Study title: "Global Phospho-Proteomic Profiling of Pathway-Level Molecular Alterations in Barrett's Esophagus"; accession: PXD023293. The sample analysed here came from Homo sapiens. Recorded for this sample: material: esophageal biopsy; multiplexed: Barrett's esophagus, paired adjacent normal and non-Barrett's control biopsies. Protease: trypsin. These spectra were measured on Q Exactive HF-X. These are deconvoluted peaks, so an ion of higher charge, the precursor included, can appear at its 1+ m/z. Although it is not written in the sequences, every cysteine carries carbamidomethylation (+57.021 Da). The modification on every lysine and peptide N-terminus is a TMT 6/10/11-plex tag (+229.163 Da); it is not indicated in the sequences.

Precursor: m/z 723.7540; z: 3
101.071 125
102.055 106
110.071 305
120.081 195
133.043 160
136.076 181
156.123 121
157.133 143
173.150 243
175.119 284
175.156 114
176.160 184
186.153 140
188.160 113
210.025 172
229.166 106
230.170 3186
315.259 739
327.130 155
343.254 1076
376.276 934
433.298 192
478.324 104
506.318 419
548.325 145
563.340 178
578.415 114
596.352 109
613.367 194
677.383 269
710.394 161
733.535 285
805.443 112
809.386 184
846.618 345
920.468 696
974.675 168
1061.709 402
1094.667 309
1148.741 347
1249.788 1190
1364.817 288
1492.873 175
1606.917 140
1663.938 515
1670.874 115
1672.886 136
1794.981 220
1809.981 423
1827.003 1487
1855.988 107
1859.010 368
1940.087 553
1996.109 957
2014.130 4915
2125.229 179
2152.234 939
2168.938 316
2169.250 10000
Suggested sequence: IYGNQDTSSQLKK (confident)
Mods: only the fixed ones
Molecular formula: C87[13C]12H164N21[15N]3O29
Calculated monoisotopic mass: 2168.2410 Da
Precursor mass error: -0.4 ppm
Cleavages seen: 12 of 12
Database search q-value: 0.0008
Source protein: Inter-alpha-trypsin inhibitor heavy chain H2 (ITIH2, P19823)
Residues: 476-488
Precursor neutral mass: 2168.240 Da
Residues the ladder does not order: none
Ions assigned: p at 2169.250; tag ion at 230.170; y12 at 1827.003; y7 at 1249.788; b1 at 343.254; y1 at 376.276; a1 at 315.259; b6 at 920.468; y11 at 1663.938; y12-NH3 at 1809.981; b2 at 506.318; y5 at 1061.709; y6 at 1148.741; y3 at 846.618; y8 at 1364.817; y2 at 733.535; b4 at 677.383; Imm-Y at 136.076; b3 at 563.340; y9 at 1492.873; y4 at 974.675; y10 at 1606.917; Imm-Q at 101.071; b5 at 805.443; a2 at 478.324